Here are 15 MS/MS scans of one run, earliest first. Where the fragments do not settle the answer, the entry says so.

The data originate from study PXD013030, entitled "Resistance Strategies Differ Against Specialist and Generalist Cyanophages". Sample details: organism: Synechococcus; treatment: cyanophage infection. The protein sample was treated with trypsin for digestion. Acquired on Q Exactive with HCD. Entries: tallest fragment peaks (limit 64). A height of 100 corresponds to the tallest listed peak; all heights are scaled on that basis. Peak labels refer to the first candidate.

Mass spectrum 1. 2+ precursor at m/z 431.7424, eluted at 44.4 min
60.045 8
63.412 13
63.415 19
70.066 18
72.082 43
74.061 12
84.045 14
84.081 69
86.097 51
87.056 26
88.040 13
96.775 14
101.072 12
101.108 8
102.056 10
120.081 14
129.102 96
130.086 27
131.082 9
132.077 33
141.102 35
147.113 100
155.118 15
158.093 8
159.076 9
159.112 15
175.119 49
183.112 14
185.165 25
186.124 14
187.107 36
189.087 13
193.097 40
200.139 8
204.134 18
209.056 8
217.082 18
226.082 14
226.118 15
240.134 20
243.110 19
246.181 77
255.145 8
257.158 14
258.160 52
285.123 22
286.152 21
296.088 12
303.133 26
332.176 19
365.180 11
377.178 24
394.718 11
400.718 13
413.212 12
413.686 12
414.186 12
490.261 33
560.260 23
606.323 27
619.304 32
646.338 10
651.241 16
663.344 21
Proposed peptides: no reliable match
Neutral mass: 861.470 Da

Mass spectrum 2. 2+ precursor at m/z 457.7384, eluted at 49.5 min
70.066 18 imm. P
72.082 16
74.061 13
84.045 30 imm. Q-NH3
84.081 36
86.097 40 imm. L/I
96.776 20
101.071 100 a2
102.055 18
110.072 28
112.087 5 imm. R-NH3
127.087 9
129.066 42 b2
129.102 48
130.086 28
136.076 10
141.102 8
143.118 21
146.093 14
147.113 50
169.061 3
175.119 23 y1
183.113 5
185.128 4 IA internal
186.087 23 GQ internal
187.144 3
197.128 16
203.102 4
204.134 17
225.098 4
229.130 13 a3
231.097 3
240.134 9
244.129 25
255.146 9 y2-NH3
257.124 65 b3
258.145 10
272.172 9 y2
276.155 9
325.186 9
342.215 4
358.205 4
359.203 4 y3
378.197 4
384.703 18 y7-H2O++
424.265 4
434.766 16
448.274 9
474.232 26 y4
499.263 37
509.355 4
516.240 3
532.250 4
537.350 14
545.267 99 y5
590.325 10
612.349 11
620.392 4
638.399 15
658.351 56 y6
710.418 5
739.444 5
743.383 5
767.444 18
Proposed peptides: {"AGQIAS(+27.99)SPR": 0.85, "other": 0.15}
PTMs: formylation on S6
Monoisotopic mass: 913.4617 Da
Precursor error: +0.5 ppm
Matched intensity: 49%
Neutral mass: 913.462 Da
Order taken from the database: A1-G2

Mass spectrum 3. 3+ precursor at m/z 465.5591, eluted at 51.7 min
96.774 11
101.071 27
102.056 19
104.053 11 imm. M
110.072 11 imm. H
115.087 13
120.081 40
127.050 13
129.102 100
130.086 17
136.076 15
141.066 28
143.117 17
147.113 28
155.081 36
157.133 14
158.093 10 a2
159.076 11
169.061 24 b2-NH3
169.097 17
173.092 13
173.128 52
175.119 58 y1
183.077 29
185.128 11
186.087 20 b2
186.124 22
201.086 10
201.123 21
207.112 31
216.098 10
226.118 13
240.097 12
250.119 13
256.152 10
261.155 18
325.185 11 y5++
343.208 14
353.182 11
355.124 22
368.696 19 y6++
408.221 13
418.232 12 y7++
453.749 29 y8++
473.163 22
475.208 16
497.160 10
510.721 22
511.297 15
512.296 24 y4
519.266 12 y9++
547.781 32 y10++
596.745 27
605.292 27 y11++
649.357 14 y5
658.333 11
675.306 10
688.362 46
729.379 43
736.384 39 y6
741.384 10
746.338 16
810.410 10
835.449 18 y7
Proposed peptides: {"ANN(+0.98)GMAVSHSHIR": 0.90}
PTMs: deamidation on N3
Monoisotopic mass: 1393.6521 Da
Precursor error: +2.4 ppm
Matched intensity: 27%
Neutral mass: 1393.655 Da
Order taken from the database: A1-N2, S10-I12

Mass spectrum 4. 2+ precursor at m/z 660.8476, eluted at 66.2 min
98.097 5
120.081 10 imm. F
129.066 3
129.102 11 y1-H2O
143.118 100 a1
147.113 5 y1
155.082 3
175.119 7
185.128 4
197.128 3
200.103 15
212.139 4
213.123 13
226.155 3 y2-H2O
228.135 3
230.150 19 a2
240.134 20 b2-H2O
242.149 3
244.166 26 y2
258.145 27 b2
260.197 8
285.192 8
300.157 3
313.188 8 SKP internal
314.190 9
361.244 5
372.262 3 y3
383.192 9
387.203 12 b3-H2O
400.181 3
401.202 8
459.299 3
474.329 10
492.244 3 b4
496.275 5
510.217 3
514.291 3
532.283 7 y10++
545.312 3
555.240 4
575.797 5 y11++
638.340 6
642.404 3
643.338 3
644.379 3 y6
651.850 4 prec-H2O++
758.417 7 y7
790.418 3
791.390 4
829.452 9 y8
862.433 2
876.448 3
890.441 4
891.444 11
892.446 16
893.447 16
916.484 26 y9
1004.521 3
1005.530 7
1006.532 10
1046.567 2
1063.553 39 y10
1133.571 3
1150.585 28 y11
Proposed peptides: {"(+57.02)-ISFSANNASKPK": 0.75, "other": 0.25}
Neutral mass: 1319.681 Da

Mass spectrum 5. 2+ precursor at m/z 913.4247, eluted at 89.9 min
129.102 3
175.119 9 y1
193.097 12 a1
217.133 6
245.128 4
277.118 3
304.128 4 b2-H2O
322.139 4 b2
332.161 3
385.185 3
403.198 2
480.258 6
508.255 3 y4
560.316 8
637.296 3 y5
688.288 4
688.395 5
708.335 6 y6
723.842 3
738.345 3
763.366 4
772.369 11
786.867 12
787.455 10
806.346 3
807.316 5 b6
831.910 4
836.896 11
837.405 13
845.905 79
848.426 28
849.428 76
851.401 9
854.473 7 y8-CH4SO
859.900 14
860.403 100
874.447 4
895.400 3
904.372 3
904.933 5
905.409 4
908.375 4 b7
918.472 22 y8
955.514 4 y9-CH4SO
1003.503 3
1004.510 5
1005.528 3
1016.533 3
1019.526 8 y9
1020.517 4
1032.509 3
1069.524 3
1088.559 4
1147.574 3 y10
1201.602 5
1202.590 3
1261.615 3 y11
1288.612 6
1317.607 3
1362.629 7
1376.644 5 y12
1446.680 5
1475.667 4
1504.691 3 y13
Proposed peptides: {"(+57.02)-YTQDNQTPIAEM(+15.99)SVR": 0.75, "other": 0.25}
Neutral mass: 1824.835 Da

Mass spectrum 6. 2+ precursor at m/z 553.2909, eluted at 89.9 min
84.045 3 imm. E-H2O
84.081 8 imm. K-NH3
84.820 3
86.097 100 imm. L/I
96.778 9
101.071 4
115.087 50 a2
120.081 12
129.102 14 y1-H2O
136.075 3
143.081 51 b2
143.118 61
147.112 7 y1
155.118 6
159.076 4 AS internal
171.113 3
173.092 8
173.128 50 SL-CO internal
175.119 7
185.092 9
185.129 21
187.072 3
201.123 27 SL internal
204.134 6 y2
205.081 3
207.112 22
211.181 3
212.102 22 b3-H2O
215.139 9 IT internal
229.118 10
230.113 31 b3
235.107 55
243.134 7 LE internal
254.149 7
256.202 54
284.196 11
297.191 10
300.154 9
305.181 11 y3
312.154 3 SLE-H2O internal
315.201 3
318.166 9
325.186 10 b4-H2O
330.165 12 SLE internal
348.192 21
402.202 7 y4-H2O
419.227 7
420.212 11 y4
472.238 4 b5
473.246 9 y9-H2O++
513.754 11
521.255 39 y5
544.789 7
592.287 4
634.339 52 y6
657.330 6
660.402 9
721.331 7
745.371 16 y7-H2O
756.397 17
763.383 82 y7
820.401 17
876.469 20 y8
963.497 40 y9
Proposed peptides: {"AASLEITS(+27.99)TGK": 0.85, "other": 0.15}
PTMs: formylation on S8
Monoisotopic mass: 1104.5663 Da
Precursor error: +0.9 ppm
Matched intensity: 61%
Neutral mass: 1104.567 Da
Order taken from the database: none

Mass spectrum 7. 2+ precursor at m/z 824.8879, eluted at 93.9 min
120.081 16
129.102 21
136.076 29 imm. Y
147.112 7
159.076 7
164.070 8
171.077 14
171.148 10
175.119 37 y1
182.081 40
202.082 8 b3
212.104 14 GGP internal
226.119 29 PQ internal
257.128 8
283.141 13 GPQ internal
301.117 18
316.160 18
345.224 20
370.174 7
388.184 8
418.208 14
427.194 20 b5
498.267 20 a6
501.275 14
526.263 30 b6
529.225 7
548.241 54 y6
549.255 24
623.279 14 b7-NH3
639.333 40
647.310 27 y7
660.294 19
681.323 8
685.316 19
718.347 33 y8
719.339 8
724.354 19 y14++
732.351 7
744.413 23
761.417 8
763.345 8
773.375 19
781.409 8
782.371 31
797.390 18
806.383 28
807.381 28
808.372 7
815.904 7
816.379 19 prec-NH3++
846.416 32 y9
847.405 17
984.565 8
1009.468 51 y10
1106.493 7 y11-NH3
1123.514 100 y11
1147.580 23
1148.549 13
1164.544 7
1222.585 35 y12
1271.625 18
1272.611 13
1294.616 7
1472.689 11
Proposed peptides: {"SGGPQVNYQAVGS(+27.99)GSGR": 0.45, "SGGPQVNYQAVGSGS(+27.99)GR": 0.45, "other": 0.10}
Neutral mass: 1647.761 Da

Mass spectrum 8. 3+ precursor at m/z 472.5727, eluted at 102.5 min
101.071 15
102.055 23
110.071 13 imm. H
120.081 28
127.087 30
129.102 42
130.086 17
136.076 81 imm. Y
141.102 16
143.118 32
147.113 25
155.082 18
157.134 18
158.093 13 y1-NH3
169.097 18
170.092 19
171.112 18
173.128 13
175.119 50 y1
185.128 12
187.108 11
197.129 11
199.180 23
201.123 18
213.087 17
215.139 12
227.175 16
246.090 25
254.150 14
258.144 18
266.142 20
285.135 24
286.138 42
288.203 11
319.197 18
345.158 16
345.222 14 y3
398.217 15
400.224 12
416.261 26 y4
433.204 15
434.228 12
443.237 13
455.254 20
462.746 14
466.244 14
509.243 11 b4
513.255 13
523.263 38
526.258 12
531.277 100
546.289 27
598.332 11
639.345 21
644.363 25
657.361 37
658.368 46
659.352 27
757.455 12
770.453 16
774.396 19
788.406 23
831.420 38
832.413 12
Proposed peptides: {"(+57.02)-HSLNYDNVALGR": 0.35, "other": 0.65}
Neutral mass: 1414.696 Da

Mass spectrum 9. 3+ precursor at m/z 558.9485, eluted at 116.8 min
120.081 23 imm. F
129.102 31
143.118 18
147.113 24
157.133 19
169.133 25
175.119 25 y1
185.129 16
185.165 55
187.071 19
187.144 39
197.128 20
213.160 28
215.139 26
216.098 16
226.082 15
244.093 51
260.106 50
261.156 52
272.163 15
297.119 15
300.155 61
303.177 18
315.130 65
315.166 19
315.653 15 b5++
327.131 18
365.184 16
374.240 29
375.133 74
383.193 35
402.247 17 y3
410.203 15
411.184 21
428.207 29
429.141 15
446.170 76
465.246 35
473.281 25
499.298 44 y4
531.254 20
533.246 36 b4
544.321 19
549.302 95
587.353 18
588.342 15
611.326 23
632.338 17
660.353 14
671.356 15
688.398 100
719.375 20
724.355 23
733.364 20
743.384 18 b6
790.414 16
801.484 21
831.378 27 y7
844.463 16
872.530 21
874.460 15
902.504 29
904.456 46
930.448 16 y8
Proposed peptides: {"FRDNPLVC(+57.02)GDPNIR picked at isotope +2": 0.90}
PTMs: carbamidomethylation on C8
Monoisotopic mass: 1671.8151 Da
Matched intensity: 12%
Neutral mass: 1673.824 Da (M+2 peak)
Order taken from the database: F1-N4, C8-D10, N12-I13

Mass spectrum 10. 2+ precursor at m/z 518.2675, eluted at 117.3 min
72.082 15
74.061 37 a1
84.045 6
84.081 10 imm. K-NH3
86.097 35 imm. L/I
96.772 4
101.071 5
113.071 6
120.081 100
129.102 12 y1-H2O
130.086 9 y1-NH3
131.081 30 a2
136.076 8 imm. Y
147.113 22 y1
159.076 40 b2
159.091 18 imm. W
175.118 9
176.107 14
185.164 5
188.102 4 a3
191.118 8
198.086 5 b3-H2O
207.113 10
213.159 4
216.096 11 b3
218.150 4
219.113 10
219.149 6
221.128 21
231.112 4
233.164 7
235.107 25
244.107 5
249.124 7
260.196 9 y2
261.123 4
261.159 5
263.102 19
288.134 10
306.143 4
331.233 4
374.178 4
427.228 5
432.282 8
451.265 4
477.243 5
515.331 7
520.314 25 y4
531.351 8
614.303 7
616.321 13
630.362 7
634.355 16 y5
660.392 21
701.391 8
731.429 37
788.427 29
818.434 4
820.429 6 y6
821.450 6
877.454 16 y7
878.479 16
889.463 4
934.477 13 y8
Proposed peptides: {"TGGWNPYLK": 0.99}
PTMs: none
Monoisotopic mass: 1034.5185 Da
Precursor error: +1.8 ppm
Matched intensity: 39%
Neutral mass: 1034.520 Da
Order taken from the database: P6-Y7

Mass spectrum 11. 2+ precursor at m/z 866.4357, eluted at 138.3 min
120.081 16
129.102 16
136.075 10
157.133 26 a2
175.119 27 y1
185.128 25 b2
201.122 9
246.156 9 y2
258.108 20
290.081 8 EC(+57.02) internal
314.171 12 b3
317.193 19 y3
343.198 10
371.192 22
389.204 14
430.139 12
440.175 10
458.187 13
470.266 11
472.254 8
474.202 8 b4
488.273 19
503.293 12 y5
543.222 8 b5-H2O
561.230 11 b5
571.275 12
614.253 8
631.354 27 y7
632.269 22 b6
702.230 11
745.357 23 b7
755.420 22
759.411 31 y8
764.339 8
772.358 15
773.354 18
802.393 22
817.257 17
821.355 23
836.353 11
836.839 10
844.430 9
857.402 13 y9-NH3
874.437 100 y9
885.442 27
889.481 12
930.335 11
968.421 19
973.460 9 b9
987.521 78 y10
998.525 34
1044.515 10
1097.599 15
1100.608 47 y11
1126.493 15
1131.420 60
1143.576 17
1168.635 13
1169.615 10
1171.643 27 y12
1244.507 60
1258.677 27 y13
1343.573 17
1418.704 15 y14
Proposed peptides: {"AIEC(+57.02)SALIDQGASVAAR": 0.99}
PTMs: carbamidomethylation on C4
Monoisotopic mass: 1730.8621 Da
Precursor error: -3.1 ppm
Matched intensity: 46%
Neutral mass: 1730.857 Da
Order taken from the database: A1-I2, G11-A12, S13-V14

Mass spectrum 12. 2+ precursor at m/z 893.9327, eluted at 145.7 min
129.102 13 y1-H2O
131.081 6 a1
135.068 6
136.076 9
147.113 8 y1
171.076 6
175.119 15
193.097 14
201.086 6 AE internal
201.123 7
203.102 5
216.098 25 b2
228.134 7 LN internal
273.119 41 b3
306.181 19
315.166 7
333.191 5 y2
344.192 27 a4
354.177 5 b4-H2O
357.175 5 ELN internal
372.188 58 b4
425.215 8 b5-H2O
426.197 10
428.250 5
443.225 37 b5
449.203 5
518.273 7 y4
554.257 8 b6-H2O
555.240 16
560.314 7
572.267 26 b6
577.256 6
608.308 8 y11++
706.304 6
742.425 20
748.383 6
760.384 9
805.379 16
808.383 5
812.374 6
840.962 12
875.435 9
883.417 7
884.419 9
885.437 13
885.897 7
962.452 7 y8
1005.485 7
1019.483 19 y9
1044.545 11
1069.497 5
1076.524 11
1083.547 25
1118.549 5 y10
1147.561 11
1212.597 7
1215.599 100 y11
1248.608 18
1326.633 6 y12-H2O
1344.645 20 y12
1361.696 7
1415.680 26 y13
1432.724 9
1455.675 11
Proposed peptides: {"(+57.02)-TGGVAEPVGSDELNAWK": 0.40, "other": 0.60}
Neutral mass: 1785.851 Da

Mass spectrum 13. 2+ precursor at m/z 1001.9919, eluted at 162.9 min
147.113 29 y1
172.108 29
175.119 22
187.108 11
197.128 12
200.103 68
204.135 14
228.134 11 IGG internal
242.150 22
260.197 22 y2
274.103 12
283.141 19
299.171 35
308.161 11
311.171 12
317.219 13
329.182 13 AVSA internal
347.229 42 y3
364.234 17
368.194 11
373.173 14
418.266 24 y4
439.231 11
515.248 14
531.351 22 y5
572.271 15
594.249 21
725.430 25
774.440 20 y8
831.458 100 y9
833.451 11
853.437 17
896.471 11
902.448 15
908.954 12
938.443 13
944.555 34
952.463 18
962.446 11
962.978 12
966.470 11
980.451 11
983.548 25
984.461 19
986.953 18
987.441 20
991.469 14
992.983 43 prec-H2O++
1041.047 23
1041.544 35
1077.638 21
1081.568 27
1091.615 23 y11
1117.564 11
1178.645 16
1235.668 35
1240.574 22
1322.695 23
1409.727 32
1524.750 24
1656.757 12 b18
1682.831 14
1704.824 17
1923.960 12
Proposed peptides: {"KAVSADSSGAFIGGGELASLK + a calcium ion in place of two protons (+37.947 Da) (site open)": 0.40, "other": 0.60}
Neutral mass: 2001.969 Da

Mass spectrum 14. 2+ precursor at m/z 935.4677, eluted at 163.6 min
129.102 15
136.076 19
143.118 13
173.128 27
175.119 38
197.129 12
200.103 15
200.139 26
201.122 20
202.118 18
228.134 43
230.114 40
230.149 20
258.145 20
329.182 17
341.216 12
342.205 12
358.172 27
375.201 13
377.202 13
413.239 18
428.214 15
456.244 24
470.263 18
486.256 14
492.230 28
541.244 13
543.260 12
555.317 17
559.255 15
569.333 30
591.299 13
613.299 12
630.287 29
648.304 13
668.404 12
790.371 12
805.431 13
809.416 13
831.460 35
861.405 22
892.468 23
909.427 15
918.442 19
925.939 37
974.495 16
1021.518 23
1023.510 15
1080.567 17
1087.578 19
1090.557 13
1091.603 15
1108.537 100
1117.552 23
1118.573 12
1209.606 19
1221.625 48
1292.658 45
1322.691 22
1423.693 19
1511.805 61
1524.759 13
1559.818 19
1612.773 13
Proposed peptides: not identified
Neutral mass: 1868.921 Da

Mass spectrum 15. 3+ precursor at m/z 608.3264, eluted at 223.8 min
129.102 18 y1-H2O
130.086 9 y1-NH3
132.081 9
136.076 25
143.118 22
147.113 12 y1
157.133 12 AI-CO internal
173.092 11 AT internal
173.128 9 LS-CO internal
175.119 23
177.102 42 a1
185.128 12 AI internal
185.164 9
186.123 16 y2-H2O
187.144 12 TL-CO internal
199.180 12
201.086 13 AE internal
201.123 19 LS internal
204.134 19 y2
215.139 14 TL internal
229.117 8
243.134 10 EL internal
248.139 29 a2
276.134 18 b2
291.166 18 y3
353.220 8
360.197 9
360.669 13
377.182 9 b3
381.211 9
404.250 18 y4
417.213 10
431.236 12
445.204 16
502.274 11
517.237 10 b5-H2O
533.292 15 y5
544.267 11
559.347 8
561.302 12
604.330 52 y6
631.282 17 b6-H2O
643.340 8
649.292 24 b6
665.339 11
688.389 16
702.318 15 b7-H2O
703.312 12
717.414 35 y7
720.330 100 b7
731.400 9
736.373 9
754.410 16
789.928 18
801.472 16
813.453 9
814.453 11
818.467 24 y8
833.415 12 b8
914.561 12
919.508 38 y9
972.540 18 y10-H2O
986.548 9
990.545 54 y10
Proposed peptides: {"(+57.02)-FATGTNAIATTLAELSGK": 0.55, "other": 0.45}
Neutral mass: 1821.957 Da